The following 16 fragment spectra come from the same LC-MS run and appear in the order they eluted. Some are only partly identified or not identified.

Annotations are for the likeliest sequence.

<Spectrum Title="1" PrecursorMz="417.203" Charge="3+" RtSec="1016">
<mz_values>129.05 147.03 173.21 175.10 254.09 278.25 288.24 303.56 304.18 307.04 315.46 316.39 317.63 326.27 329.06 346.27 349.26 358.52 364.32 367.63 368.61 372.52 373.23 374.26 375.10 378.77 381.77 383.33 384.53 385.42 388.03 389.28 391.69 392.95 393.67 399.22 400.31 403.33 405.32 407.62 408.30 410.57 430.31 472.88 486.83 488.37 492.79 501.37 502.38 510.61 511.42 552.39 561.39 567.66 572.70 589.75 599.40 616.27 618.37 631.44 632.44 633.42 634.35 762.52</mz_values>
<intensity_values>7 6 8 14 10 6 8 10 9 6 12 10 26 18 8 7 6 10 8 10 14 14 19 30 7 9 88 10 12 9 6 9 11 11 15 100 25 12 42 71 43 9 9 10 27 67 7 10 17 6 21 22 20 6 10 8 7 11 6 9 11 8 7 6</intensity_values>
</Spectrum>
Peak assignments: y1 +K (147.03); y2 +M (278.25); y4 +PL (488.37); y5 +Q (616.27); y8++ +HC[Carbamidomethyl]A (492.79); y8+++ (329.06); y9++ +H (561.39); y10++ +G (589.75); b4 (403.33); b6++ +C[Carbamidomethyl]A (317.63); b7++ +Q (381.77); b8++ +P (430.31); b9++ +L (486.83); b10++ +M (552.39); y5-NH3 (599.40)
Shortlist:
* AGHHC[Carbamidomethyl]AQPLMK 99%
Protein match: Probable cysteine desulfurase (csd, P63518) | Order not shown by the fragments: C5-A6

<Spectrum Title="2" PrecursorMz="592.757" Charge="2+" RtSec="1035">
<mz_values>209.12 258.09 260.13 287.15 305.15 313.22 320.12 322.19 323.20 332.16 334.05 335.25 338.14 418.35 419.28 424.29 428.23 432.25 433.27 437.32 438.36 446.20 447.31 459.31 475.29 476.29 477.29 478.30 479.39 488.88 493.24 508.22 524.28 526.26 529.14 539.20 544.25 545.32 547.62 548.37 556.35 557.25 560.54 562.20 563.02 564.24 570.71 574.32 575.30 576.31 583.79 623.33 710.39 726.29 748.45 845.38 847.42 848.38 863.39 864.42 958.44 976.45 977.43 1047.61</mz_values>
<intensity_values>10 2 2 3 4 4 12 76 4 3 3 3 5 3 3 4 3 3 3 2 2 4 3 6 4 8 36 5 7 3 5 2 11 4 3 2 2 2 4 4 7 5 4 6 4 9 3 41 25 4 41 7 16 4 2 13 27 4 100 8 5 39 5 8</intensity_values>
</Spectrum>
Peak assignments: y2 +FR (322.19); y3 +D (437.32); y5 +GE (623.33); y6 +S (710.39); y7 +H (847.42); y8 +E (976.45); y9++ +A (524.28); b2 +HA (209.12); b3 +E (338.14); b4 +H (475.29); b5 +S (562.20); b7 +GE (748.45); b8 +D (863.39); y3-H2O (419.28); y4-H2O (548.37); y8-H2O (958.44); b3-H2O (320.12); b5-H2O (544.25); b8-H2O (845.38); p-H2O++ (583.79); y7 iso1 (848.38); b8 iso1 (864.42); y8 iso1 (977.43)
Shortlist:
* HAEHSGEDFR 99%
Protein match: Glycine--tRNA ligase (glyQS, A6QHA8) | Order not shown by the fragments: G6-E7, F9-R10

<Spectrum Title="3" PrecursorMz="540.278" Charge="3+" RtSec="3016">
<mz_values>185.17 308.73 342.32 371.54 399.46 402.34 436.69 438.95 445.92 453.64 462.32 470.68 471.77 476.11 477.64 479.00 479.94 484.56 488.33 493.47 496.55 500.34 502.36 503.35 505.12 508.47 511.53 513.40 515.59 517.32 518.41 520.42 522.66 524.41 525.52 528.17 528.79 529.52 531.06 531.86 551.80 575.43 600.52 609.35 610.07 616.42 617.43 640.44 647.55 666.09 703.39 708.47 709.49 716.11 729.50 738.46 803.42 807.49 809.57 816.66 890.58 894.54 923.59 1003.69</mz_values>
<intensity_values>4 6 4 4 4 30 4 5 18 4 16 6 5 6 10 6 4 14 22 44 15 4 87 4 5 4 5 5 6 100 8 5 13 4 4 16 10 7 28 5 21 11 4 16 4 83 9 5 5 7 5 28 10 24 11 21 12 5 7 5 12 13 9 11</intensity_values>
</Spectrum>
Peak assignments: y3 +LNR (402.34); y4 +D (517.32); y5 +V (616.42); y5++ (308.73); y6 +L (729.50); y7 +S (816.66); y11++ (647.55); y12++ +H (716.11); y12+++ (477.64); b6 (640.44); b7 +Y (803.42); b8 +S (890.58); b8++ (445.92); b9 +L (1003.69); b9++ (502.36); b10++ +V (551.80); b11++ +D (609.35); b12++ +L (666.09); y4-NH3 (500.34); b9-H2O++ (493.47); y4 iso1 (518.41); y5 iso1 (617.43)
Shortlist:
* STHKGEYSLVDLNR 99%
Protein match: Aspartyl/glutamyl-tRNA(Asn/Gln) amidotransferase subunit B (gatB, A6QIC7) | Order not shown by the fragments: S1-T2, K4-E6, N13-R14

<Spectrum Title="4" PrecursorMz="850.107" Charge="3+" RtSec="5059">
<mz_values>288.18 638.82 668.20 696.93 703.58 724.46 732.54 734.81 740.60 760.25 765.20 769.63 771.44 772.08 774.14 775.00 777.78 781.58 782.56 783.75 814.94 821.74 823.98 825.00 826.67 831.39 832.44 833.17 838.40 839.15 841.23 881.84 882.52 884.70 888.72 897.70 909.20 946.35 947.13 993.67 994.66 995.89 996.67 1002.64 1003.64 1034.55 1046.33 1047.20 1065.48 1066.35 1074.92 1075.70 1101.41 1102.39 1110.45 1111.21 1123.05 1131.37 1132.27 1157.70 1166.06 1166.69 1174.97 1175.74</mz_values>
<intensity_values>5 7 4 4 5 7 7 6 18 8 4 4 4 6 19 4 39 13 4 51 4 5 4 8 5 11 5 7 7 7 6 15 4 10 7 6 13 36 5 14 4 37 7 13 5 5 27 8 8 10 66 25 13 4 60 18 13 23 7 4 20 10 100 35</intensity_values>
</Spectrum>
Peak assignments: y7 (781.58); y9 +PD (993.67); y13++ (703.58); y15++ +NE (825.00); y16++ +I (881.84); y17++ +E (946.35); y18++ +V (995.89); y19++ +T (1046.33); y20++ +G (1074.92); y21++ +A (1110.45); y21+++ (740.60); y22++ +E (1174.97); y22+++ (783.75); b17++ (884.70); b9-H2O (882.52); y22-NH3++ or y22-H2O++ (1166.06); y7 iso1 (782.56); y9 iso1 (994.66)
Shortlist:
* SIEAGTVEINEAGRKPDLPFGGYK 99%
Protein match: Putative aldehyde dehydrogenase (SAV2122, Q99SD6) | Order not shown by the fragments: S1-I2, N10-E11, A12-K15, P16-D17, L18-K24

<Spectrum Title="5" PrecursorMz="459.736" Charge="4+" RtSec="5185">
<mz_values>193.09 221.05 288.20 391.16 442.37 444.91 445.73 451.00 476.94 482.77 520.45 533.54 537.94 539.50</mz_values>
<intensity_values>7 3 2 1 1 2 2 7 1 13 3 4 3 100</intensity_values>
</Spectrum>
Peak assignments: y11+++ (482.77); y12+++ +I (520.45); y13+++ +G (539.50); b2 +GY (221.05); b4 +GI (391.16); a2 (193.09)
Shortlist:
* GYGIINHTFEEFRPR 90%
Protein match: Large ribosomal subunit assembly factor BipA (bipA, A0A0H3KC48) | Order not shown by the fragments: G1-Y2, I5-R15

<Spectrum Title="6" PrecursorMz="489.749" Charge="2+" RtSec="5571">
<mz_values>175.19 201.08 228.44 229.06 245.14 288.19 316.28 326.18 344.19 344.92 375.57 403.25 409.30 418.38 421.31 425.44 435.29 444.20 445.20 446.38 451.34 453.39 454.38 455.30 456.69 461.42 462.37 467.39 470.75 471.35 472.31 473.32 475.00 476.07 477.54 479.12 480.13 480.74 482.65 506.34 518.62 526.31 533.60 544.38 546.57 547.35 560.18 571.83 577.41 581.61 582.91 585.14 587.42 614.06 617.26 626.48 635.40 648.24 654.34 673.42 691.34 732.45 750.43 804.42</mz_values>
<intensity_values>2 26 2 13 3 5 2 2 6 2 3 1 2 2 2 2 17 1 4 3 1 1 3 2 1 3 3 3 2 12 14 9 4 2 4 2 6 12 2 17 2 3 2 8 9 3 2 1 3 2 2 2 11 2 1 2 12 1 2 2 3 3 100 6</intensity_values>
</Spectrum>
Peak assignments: y2 +LR (288.19); y3 +F (435.29); y4 +A (506.34); y5 +E (635.40); y6 +D (750.43); b2 +DI (229.06); b3 +D (344.19); b5 +EA (544.38); b6 +F (691.34); b7 +L (804.42); y6-H2O (732.45); b5-H2O (526.31); b6-H2O (673.42); a2 (201.08); a3 (316.28); a4 (445.20); p-H2O++ (480.74)
Shortlist:
* DIDEAFLR 99%
Protein match: L-threonine dehydratase biosynthetic IlvA (ilvA, Q99SJ1) | Order not shown by the fragments: D1-I2

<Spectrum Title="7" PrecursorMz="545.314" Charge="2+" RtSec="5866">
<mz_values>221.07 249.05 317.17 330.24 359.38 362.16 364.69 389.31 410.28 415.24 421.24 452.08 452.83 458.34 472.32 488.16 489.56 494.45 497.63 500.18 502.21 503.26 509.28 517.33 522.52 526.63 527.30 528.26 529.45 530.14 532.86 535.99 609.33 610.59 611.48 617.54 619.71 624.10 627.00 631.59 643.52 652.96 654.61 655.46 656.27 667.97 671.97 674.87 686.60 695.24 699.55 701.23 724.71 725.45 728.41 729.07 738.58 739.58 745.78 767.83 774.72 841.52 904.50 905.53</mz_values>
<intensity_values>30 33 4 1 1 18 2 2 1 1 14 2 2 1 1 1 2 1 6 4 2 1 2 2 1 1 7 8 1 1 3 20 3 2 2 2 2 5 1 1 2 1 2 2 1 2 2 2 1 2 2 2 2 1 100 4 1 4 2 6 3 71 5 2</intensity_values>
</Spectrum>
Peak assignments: y6 (728.41); y6++ (364.69); y7 +L (841.52); y7++ (421.24); b2 +TF (249.05); b3 +L (362.16); a2 (221.07); p-H2O++ (535.99)
Shortlist:
* TFLPELIEK 99%
Protein match: Isoprenyl transferase (uppS, P60476) | Order not shown by the fragments: T1-F2, P4-K9

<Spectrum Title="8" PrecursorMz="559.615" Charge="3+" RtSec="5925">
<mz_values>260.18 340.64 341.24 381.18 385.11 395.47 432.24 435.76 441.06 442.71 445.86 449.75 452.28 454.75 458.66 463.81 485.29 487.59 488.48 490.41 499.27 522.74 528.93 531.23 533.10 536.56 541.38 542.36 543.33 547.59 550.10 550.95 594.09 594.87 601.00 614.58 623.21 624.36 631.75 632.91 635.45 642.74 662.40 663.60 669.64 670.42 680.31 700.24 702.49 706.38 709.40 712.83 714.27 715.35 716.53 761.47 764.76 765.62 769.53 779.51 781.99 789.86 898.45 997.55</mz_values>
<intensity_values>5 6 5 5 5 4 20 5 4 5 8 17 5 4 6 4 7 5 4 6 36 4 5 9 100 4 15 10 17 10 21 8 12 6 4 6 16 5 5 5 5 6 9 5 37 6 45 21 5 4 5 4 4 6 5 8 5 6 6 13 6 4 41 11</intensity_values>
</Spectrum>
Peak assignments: y2 +IK (260.18); y4 +GD (432.24); y5 +T (533.10); y6 +F (680.31); y7 +V (779.51); b8 (898.45); b8++ (449.75); b9 +V (997.55); b9++ (499.27); b11++ +FT (623.21); b13++ +GD (709.40); y6-H2O (662.40); y8-H2O++ (445.86); b13-H2O++ (700.24)
Shortlist:
* ALNHDFAEVFTGDIK 99%
Protein match: Uncharacterized protein (NWMN_0725, A0A0H3K7K3) | Order not shown by the fragments: A1-E8, G12-D13, I14-K15

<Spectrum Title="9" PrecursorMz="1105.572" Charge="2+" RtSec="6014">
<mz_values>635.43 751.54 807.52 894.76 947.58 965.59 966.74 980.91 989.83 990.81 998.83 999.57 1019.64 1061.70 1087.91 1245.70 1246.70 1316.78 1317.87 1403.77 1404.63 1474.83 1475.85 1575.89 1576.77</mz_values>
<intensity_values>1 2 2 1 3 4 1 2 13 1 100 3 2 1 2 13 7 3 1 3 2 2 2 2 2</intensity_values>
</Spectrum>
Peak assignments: y9 (1019.64); y11 +PE (1245.70); y12 +A (1316.78); y13 +S (1403.77); y15 +TA (1575.89); y19++ (998.83); b6 (635.43); b8 +TA (807.52); b10 +SA (965.59); y19-H2O++ (989.83); b10-H2O (947.58); b10 iso1 (966.74); y11 iso1 (1246.70); y12 iso1 (1317.87); y13 iso1 (1404.63); y15 iso1 (1576.77)
Shortlist:
* VDPPILTASAPEGTSELFHTK 90%
Protein match: Asparagine--tRNA ligase (asnS, A6QH05) | Order not shown by the fragments: V1-D2, P3-L6, T7-A8, P11-E12, G13-K21

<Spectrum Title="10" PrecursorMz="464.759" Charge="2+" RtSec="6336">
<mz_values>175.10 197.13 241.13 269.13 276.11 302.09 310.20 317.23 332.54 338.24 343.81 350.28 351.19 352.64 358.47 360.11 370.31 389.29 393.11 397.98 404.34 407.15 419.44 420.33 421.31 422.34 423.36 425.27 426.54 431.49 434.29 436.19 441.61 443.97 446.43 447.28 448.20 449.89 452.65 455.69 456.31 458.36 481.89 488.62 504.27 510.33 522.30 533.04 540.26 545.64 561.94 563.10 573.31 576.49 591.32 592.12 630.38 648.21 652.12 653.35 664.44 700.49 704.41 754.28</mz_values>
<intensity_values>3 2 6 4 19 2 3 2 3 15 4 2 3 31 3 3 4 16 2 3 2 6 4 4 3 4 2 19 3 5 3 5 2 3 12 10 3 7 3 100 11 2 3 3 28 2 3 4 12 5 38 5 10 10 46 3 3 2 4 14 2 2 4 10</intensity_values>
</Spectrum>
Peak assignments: y1 +R (175.10); y2 +T (276.11); y3 +L (389.29); y4 +D (504.27); y5 +S (591.32); y6 +L (704.41); y6++ (352.64); b3 +[Gln->pyro-Glu]-QIL (338.24); b4 +S (425.27); b5 +D (540.26); b6 +L (653.35); b7 +T (754.28); y5-H2O (573.31); b4-H2O (407.15); b5-H2O (522.30); a2 (197.13); a3 (310.20); p-H2O++ (455.69)
Shortlist:
* [Gln->pyro-Glu]-QILSDLTR 99%
Protein match: Type VII secretion system extracellular protein A (esxA, P0C046) | Order not shown by the fragments: Q1-I2

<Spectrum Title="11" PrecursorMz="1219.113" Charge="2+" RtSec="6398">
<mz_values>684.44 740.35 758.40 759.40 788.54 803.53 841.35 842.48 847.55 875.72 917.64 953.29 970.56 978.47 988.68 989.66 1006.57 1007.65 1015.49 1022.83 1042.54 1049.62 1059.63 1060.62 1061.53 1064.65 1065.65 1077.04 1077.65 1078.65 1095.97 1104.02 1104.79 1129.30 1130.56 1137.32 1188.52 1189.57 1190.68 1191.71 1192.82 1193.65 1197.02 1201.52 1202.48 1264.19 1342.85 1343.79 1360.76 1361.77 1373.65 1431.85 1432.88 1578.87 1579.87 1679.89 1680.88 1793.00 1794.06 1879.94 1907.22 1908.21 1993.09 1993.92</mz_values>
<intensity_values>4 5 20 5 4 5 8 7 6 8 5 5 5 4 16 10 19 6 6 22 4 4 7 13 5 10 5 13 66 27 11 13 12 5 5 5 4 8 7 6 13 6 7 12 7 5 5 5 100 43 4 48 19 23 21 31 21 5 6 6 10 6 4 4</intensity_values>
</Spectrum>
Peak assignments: y7 (788.54); y8 +E (917.64); y9 +F (1064.65); y10 +Q (1192.82); y12 +PA (1360.76); y13 +A (1431.85); y14 +F (1578.87); y15 +T (1679.89); y16 +L (1793.00); y17 +N (1907.22); y18++ +H (1022.83); y19++ +Y (1104.02); b6 (758.40); b8 +TF (1006.57); b9 +A (1077.65); b12 +PAQ (1373.65); b16 (1879.94); b17 +I (1993.09); y12-H2O (1342.85); b6-H2O (740.35); b7-H2O (841.35); b9-H2O (1059.63); b9-NH3 (1060.62); a8 (978.47); a9 (1049.62); b8-H2O or b17-NH3++ (988.68); b6 iso1 (759.40); b8 iso1 (1007.65); b9-NH3 iso1 (1061.53); y9 iso1 (1065.65); b9 iso1 (1078.65); y10 iso1 (1193.65); y12 iso1 (1361.77); y13 iso1 (1432.88); y14 iso1 (1579.87); y15 iso1 (1680.88); y16 iso1 (1794.06); y17 iso1 (1908.21); b17 iso1 (1993.92)
Shortlist:
* TEYHNLTFAPAQFETEIVQAK 90%
Protein match: Glucokinase (glk, A0A0H3K8S3) | Order not shown by the fragments: T1-E2, P10-A11, T15-E16, V18-K21

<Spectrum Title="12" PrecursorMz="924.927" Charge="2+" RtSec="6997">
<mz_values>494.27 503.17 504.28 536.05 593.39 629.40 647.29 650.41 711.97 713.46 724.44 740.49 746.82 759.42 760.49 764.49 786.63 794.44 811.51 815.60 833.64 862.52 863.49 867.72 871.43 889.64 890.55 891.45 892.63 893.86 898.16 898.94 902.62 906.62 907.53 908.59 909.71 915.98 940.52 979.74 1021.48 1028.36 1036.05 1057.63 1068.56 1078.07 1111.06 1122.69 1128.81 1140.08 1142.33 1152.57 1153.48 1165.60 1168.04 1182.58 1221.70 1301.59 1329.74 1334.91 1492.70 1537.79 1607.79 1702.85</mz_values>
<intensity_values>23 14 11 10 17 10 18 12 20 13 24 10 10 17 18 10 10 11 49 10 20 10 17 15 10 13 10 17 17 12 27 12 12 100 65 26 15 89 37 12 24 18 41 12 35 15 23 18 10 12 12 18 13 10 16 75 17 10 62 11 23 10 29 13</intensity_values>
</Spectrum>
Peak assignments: y4 (494.27); y5 +V (593.39); y6 +M (724.44); y7 +S (811.51); y8 +E (940.52); y9 +Q (1068.56); y10 +N (1182.58); y11 +F (1329.74); y12 +Y (1492.70); y13 +D (1607.79); b14 (1702.85); y7-NH3 (794.44); y10-NH3 (1165.60); b5-NH3 (650.41); b7-H2O (891.45); b8-NH3 (1021.48); b13-H2O (1537.79); p-H2O++ (915.98)
Shortlist:
* QLDYFNQESMVEAFK 99%
Protein match: Uncharacterized protein (NWMN_0387, A0A0H3K6Z2) | Order not shown by the fragments: Q1-L2, E12-F14

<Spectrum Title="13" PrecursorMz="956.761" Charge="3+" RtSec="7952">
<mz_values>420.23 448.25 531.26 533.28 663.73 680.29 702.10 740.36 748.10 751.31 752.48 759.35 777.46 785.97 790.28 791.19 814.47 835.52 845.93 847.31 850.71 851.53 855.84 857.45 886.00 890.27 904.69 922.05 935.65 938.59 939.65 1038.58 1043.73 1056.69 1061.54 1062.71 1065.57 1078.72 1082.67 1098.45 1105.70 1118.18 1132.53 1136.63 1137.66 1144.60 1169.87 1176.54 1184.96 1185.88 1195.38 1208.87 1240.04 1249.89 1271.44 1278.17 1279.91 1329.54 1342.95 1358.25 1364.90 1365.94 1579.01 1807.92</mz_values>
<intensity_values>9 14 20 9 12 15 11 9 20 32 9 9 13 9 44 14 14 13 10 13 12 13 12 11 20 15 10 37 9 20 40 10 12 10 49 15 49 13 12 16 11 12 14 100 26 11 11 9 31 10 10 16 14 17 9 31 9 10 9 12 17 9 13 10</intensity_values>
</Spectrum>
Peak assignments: y9 (1061.54); y9++ (531.26); y10 +A (1132.53); b7 (740.36); b17 (1807.92); b17++ (904.69); y9 iso1 (1062.71)
Shortlist:
* GEPTLELNDDGGYFDLAPTDLGENC[Carbamidomethyl]R 60%
* none of these 40%

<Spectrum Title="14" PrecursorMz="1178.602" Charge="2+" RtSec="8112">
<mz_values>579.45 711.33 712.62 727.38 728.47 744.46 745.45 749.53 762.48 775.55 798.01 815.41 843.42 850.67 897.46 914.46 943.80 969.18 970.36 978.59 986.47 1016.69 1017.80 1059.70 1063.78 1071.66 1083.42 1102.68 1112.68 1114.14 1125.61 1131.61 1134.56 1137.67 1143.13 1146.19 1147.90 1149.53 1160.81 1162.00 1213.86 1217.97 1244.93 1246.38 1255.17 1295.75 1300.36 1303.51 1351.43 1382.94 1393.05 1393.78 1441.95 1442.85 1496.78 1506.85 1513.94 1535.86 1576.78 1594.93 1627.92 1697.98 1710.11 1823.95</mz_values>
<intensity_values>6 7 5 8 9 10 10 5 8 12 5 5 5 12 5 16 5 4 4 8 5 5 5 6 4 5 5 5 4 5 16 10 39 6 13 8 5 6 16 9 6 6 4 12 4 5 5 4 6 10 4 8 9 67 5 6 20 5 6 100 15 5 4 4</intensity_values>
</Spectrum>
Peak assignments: y5 (579.45); y7 +GL (749.53); y8 +T (850.67); y9 +Q (978.59); y10 +F (1125.61); y12 +GI (1295.75); y13 +S (1382.94); y15 +PD (1594.93); y15++ (798.01); b7 (762.48); b14 (1506.85); y15-H2O (1576.78); b7-H2O (744.46); b7-NH3 (745.45); b12-H2O (1213.86)
Shortlist:
* GYVNTNIPDSGIFQTGLSFGIR 90%
Protein match: Regulatory protein MsrR (msrR, Q931S1) | Order not shown by the fragments: G1-I7, P8-D9, G11-I12, G16-L17, S18-R22

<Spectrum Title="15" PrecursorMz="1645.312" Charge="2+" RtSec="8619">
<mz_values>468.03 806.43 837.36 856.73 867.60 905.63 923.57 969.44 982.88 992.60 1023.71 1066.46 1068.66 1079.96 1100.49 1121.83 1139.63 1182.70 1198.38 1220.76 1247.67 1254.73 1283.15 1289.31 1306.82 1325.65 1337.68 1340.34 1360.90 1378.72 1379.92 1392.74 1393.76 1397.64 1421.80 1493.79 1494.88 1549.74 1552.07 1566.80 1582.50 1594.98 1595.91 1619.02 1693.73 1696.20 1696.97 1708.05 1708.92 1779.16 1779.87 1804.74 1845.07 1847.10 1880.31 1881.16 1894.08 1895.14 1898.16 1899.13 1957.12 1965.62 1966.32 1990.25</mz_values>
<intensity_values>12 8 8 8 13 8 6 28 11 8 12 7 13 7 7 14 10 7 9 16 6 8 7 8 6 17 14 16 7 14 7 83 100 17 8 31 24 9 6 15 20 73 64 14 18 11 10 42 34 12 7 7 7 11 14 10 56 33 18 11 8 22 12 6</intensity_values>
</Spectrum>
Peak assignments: y6 (806.43); y7 +Y (969.44); y9 +NV (1182.70); y11 +PL (1392.74); y12 +T (1493.79); y13 +T (1594.98); y14 +I (1708.05); y15 +W (1894.08); b10 (1139.63); b11 +D (1254.73); b12 +A (1325.65); b17 (1898.16); b8-NH3 (923.57); b13-H2O (1378.72); b16-NH3 (1779.87); y8 or b9 (1068.66); b13-H2O iso1 (1379.92); y12 iso1 (1494.88); y13 iso1 (1595.91); y14 iso1 (1708.92); y15 iso1 (1895.14); b17 iso1 (1899.13)
Shortlist:
* IIDELNNQQADAAWITTPLNVYYFTGYR 90%
Protein match: Uncharacterized peptidase SAV1708 (SAV1708, Q99TF5) | Order not shown by the fragments: I1-A10, P18-L19, N20-V21, Y23-R28

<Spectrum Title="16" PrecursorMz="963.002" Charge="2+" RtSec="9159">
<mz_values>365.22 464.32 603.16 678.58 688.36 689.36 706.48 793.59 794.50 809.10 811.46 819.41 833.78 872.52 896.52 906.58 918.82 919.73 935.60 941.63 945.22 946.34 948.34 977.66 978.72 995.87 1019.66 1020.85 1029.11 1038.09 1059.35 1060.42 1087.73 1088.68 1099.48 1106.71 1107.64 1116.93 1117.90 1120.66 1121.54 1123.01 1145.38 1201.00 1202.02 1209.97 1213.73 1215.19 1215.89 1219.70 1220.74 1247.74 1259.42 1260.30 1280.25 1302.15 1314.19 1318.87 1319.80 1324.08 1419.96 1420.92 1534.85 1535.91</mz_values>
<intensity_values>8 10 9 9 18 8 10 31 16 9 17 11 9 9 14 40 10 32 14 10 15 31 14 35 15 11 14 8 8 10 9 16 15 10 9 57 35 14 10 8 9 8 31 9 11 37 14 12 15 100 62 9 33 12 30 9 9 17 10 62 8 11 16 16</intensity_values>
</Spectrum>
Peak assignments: y3 +MSK (365.22); y4 +V (464.32); y6 +TI (678.58); y7 +D (793.59); y8 +I (906.58); y9 +A (977.66); y10 +E (1106.71); y11 +I (1219.70); y12 +V (1318.87); y13 +T (1419.96); y14 +D (1534.85); b7 (706.48); b8 +I (819.41); b10 +EA (1019.66); b12 +ID (1247.74); b7-H2O (688.36); b7-H2O iso1 (689.36); y7 iso1 (794.50); y9 iso1 (978.72); b10 iso1 (1020.85); y10 iso1 (1107.64); y11 iso1 (1220.74); y12 iso1 (1319.80); y14 iso1 (1535.91)
Shortlist:
* YGAVDTVIEAIDTIVMSK 99%
Protein match: Ribitol-5-phosphate cytidylyltransferase 2 (tarI2, P65176) | Order not shown by the fragments: Y1-V4, T13-I14, M16-K18

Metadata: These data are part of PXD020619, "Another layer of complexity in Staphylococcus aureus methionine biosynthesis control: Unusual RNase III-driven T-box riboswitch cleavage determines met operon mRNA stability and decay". organism=Staphylococcus aureus subsp. aureus str. Newman. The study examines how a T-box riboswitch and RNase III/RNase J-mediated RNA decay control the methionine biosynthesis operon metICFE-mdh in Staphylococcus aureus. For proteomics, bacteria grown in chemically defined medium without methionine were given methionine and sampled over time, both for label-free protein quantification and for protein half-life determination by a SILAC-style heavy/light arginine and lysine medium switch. The proteins were cleaved with trypsin. How were the ions fragmented? By CID. Expect fragment mass errors of up to 0.5 m/z.